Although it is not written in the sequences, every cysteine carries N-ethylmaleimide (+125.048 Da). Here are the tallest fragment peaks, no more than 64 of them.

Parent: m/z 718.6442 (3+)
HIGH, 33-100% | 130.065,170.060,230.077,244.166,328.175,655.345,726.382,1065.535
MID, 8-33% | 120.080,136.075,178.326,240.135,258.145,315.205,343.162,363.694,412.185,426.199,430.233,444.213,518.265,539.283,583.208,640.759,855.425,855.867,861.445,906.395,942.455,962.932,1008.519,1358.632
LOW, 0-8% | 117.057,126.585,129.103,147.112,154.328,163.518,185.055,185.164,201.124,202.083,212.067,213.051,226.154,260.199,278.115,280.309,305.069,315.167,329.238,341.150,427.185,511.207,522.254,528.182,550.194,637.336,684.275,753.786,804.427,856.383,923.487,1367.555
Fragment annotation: 655.345 = y6, 244.166 = y2, 230.077 = b2, 328.175 = y6^2, 726.382 = y7, 942.455 = y9, 855.425 = y8, 412.185 = internal-APQD, 426.199 = b4-18, 315.205 = y3, 444.213 = b4, 539.283 = b5-18, 343.162 = b3, 430.233 = y4, 363.694 = y7^2, 855.867 = y15^2, 906.395 = y16^2, 962.932 = y17^2, 427.185 = b4-17, 212.067 = b2-18, 147.112 = y1, 202.083 = a2, 226.154 = y2-18, 637.336 = y6-18, 315.167 = a3, 201.124 = internal-LS, 213.051 = b2-17, 129.103 = y1-18
Ranking:
#1 DNLTLWTSDLSEAPQDAPK and an iron(III) ion in place of three protons (+52.911 Da), position not fixed by the fragments (90%)
Organism: Rhodotorula toruloides
Observed mass: 2152.911 Da

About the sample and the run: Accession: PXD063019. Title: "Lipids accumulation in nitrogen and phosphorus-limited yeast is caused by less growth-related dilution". The study covers Yarrowia lipolytica and Rhodotorula toruloides. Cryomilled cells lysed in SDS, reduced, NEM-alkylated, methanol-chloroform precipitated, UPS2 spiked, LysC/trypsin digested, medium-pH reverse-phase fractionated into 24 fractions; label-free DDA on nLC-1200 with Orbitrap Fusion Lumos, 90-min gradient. Conditions of this sample: strain: IFO0880; material: cells; method: label-free data-dependent acquisition, Orbitrap Fusion Lumos. Enzyme: trypsin. Fragmentation = HCD.